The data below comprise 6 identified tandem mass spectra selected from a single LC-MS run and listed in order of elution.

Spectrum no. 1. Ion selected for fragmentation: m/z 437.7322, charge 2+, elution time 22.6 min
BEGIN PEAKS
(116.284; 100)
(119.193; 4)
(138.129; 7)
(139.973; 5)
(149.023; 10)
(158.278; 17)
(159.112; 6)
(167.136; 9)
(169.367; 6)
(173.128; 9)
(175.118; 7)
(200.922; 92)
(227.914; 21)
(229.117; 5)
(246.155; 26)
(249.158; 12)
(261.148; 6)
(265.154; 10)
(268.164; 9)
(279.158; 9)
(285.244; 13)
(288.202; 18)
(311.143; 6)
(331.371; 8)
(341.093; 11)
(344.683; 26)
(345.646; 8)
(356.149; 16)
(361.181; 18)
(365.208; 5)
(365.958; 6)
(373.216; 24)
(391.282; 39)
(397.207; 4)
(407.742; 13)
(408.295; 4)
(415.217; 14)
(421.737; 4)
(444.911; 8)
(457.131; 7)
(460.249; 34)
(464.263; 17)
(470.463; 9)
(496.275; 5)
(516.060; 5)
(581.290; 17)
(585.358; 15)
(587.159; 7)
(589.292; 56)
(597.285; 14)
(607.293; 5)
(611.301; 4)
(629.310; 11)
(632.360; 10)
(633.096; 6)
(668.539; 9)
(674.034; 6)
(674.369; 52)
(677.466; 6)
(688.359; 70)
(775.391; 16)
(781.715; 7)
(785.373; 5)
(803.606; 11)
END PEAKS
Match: VSVEVDAR
Match probability: 0.99
PTMs: none; Precursor mass error: -6.6 ppm; Intensity explained: 30%; Protein match: Transaldolase (Q1HPK3); Location: 103-110; Observed mass: 873.450 Da
Annotation: a2 159.112, y1 175.118, y2 246.155, b3-H2O 268.164, y6^2 344.683, y3 361.181, b4-H2O 397.207, b4 415.217, y4 460.249, b5-H2O 496.275, y5 589.292, b6-H2O 611.301, b6 629.310, y6 688.359, y7 775.391

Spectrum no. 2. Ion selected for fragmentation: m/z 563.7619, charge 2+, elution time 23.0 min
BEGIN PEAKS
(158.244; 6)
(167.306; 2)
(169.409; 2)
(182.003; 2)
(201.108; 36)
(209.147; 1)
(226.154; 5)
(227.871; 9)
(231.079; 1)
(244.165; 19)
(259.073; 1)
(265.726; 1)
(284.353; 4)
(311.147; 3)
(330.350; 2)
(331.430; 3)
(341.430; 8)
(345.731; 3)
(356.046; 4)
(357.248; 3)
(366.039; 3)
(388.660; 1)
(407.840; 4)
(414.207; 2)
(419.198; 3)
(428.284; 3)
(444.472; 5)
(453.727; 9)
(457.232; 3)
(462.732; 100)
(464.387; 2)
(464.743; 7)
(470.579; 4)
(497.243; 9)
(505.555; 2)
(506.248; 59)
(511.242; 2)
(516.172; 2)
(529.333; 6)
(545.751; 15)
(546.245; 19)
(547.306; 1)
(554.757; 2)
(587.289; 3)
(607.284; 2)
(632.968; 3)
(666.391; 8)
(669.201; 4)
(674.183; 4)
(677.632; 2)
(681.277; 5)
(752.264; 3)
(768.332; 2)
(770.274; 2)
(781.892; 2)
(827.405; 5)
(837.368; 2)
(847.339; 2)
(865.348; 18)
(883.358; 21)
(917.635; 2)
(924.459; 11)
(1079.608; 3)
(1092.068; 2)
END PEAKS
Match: DSPC[+58.0055]HTALPK
Match probability: 0.90
Protein match: 27 kDa glycoprotein (Q8T113); Location: 216-225; Observed mass: 1125.509 Da
Annotation: y2-H2O 226.154, int. PC[+58.0055]-CO 231.079, y2 244.165, int. PC[+58.0055] 259.073, y3 357.248, y7^2 414.207, y4 428.284, y8-H2O^2 453.727, y8^2 462.732, y9-H2O^2 497.243, y9^2 506.248, y5 529.333, prec-H2O^2 554.757, y6 666.391, b7-H2O 752.264, b7 770.274, y7 827.405, b8-H2O 865.348, b8 883.358, y8 924.459

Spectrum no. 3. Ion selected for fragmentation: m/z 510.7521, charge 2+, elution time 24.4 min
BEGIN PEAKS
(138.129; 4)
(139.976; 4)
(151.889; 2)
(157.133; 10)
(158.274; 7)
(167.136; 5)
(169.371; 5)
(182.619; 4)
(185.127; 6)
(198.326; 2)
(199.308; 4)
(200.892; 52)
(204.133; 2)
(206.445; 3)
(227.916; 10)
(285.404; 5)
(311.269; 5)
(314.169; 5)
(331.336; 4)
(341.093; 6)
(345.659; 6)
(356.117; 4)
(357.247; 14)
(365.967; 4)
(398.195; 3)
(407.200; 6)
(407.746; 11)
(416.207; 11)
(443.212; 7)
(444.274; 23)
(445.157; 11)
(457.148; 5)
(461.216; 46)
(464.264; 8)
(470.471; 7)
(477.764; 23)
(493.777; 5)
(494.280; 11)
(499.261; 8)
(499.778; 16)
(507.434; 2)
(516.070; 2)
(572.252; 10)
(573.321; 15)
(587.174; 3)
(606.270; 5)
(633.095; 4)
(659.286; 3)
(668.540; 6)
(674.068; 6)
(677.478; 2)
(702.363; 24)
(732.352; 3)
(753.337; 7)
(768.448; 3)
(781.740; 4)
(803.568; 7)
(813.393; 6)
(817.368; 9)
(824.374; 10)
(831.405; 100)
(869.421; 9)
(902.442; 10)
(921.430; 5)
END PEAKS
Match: VPAFESADGK
Match probability: 0.90
PTMs: none; Precursor mass error: -2.7 ppm; Intensity explained: 14%; Observed mass: 1019.490 Da
Annotation: y2 204.133, y9^2 461.216, y6 606.270, y7 753.337, b8 817.368, y8 824.374, y9 921.430

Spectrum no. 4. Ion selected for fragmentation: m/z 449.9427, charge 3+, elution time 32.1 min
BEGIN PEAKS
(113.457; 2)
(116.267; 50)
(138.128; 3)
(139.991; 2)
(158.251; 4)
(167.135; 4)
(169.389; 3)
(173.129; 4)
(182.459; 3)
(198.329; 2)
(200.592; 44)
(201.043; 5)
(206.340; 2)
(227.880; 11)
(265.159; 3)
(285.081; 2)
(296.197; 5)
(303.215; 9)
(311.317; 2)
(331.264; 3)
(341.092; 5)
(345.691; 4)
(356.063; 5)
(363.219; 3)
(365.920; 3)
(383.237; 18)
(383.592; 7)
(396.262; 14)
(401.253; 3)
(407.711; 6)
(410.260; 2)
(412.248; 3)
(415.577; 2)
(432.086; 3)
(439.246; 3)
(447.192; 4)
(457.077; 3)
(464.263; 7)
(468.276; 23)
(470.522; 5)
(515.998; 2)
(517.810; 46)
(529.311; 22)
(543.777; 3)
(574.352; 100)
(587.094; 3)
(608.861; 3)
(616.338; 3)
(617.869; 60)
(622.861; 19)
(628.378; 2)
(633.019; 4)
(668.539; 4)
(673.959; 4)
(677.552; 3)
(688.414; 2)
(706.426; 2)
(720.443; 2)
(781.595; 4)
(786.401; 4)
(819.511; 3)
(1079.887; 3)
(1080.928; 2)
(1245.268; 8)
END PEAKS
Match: LSIVGHLVPEKR
Match probability: 0.99
PTMs: none; Precursor mass error: +2.1 ppm; Intensity explained: 52%; Observed mass: 1346.806 Da
Annotation: a2 173.129, y4^2 265.159, b3-H2O 296.197, y2 303.215, y10^3 383.237, b8-H2O^2 401.253, b8^2 410.260, y11^3 412.248, y8^2 468.276, y9^2 517.810, y4 529.311, y10^2 574.352, y11-H2O^2 608.861, y11^2 617.869, y5 628.378, b7 720.443, b8 819.511

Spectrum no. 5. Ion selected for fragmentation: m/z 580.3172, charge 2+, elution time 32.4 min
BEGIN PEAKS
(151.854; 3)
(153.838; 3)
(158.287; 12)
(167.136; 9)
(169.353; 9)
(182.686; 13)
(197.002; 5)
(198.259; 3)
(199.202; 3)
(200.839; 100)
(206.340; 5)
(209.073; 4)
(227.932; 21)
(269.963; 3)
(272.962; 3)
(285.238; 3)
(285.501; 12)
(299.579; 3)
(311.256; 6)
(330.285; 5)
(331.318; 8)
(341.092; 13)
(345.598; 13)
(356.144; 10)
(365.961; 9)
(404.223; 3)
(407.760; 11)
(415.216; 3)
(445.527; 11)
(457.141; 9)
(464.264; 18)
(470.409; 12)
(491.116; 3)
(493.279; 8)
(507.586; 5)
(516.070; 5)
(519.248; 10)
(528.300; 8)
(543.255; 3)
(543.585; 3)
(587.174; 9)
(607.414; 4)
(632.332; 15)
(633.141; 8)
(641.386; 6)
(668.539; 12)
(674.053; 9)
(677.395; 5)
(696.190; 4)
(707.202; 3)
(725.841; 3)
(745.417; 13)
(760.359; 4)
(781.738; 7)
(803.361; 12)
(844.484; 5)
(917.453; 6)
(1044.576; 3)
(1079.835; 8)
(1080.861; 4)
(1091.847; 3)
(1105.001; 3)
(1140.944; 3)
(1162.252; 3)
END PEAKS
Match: TDVVLIDTAGR
Match probability: 0.90
PTMs: none; Precursor mass error: -4.0 ppm; Intensity explained: 11%; Protein match: Signal recognition particle receptor alpha subunit (778512, Q0N2R5); Location: 487-497; Observed mass: 1158.620 Da
Annotation: y4 404.223, b4 415.216, y5 519.248, b5 528.300, y6 632.332, b6 641.386, y7 745.417, y8 844.484

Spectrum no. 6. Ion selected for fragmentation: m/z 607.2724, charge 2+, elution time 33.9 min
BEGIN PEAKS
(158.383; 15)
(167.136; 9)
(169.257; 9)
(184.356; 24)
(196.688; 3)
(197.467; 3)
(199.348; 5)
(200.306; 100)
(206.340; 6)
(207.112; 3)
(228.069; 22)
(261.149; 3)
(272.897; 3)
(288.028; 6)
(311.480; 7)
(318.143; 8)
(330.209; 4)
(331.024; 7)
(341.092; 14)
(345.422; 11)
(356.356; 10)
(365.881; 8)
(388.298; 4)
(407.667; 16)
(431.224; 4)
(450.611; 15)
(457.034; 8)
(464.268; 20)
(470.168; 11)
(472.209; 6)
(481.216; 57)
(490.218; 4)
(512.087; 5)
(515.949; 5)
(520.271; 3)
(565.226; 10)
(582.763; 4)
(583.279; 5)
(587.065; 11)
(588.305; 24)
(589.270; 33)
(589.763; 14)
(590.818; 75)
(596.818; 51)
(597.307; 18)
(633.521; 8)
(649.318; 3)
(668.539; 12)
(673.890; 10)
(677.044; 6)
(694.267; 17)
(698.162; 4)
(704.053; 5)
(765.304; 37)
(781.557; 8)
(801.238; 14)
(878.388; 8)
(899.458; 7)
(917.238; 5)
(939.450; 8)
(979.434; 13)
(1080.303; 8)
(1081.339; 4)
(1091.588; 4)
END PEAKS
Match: FSTLAEC[+58.0055]EQK
Match probability: 0.90
Observed mass: 1212.530 Da
Annotation: a2 207.112, b3-H2O 318.143, b4-H2O 431.224, y8-H2O^2 481.216, y8^2 490.218, b5 520.271, y4 565.226, b6 649.318, y5 694.267, y6 765.304, y7 878.388, y8 979.434

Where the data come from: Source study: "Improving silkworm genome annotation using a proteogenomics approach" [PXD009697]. Derived from Bombyx mori. Proteogenomic reannotation of the silkworm genome using about 9.8 million mass spectra pooled from earlier proteomics analyses of many silkworm tissues (silk glands, gonads, head, brain, endocrine glands, hemolymph, fat body, embryo) of domestic silkworm and posterior silk gland of wild silkworm. Spectra were searched to find new genes, splice variants and corrected gene models. Enzyme used for proteolysis: trypsin. Which instrument? LTQ Orbitrap.